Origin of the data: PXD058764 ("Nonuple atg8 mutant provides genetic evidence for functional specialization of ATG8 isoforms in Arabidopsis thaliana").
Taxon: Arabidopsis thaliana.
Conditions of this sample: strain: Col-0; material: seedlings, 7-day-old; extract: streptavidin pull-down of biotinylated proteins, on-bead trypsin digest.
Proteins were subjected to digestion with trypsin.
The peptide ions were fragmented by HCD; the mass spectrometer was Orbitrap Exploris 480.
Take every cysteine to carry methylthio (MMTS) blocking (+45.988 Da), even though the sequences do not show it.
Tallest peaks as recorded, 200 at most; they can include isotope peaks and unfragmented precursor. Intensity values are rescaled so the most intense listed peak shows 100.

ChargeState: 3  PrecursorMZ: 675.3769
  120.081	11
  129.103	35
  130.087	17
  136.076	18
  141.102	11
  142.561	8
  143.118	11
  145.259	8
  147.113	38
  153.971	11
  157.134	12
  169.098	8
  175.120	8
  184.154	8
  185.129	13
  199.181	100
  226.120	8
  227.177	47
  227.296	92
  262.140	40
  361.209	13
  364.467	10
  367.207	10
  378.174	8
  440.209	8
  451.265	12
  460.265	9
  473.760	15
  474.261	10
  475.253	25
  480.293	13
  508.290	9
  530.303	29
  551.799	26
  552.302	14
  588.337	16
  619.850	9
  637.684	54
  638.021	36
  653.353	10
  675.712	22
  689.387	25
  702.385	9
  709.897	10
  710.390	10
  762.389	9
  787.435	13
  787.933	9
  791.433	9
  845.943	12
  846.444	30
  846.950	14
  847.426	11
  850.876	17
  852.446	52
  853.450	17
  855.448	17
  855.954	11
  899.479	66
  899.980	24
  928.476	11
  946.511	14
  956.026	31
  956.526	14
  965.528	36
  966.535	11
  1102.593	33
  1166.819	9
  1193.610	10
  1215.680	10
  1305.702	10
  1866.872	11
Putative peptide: ILAH(+15.99)GITSLHLYTLNVDK
Certainty: moderate
Also possible: n/a
Neutral mass: 2023.109 Da
Marked peaks:
m/z 147.113: y1 +K
m/z 262.140: y2 +D
m/z 361.209: y3 +V
m/z 475.253: y4 +N
m/z 588.337: y5 +L
m/z 689.387: y6 +T
m/z 852.446: y7 +Y
m/z 965.528: y8 +L
m/z 1102.593: y9 +H
m/z 551.799: y9++
m/z 1215.680: y10 +L
m/z 702.385: y12++ +TS
m/z 787.435: y14++ +GI
m/z 899.479: y16++ +AH(+15.99)
m/z 956.026: y17++ +L
m/z 637.684: y17+++
m/z 227.177: b2 +IL
m/z 451.265: b4 +AH(+15.99)
m/z 508.290: b5 +G
m/z 530.303: b10++
m/z 129.103: y1-H2O
m/z 130.087: y1-NH3
m/z 855.448: y15-NH3++
m/z 709.897: b13-H2O++
m/z 199.181: a2
m/z 480.293: a5
m/z 157.134: internal-LA-CO
m/z 185.129: internal-LA
m/z 136.076: immonium Y
m/z 552.302: y9++ iso1
m/z 638.021: y17+++ iso1
m/z 787.933: y14++ iso1
m/z 853.450: y7 iso1
m/z 855.954: y15-NH3++ iso1
m/z 899.980: y16++ iso1
m/z 956.526: y17++ iso1
m/z 966.535: y8 iso1